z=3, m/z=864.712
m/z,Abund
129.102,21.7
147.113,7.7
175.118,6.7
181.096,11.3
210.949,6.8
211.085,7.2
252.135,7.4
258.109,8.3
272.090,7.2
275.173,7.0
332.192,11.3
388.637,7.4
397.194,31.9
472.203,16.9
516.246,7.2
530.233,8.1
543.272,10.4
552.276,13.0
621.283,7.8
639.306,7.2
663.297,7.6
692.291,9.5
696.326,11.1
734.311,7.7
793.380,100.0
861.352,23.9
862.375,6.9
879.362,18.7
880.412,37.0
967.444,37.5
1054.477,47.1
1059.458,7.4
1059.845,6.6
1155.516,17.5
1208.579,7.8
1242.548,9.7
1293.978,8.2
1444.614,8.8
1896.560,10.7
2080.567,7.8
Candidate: EEKFESEPTASDSTSSSPGSGYGQK
Confidence: 99%
Mods: none
Intensity explained: 76%
Backbone bonds with an ion: 15 of 24
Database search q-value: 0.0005
Source protein: Dihydrolipoamide acetyltransferase component of pyruvate dehydrogenase complex (AXG93_1162s1120, A0A176WSG2)
Measured neutral mass: 2591.114 Da
Order not shown by the fragments: E1-E5, S6-E7, P8-A10, S11-D12, G21-Y22
Assigned peaks: y1 147.11 | y2 275.17 | y3 332.19 | y5 552.28 | y6 639.31 | y7 696.33 | y8 793.38 | y8^2 397.19 | y9 880.41 | y10 967.44 | y11 1054.48 | y12 1155.52 | y13 1242.55 | y15 1444.61 | b5 663.30 | b7 879.36 | y1-H2O 129.10 | b4-H2O 516.25 | b7-H2O 861.35 | b9-H2O 1059.46 | b9-H2O^2 530.23 | internal-PTASD 472.20

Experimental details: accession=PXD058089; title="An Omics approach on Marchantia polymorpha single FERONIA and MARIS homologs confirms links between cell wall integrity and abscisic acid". Sample organism: Marchantia polymorpha. Conditions of this sample: run type: fraction series; material: thallus with rhizoids; pooled conditions: Tak-1, Tak-2, Mpfer-1, Mpmri-1; extract: strong cation exchange fractionation; fraction: SCX fraction 5. The sample was digested using trypsin. Tandem mass spectra were obtained on Q Exactive Plus by means of HCD fragmentation.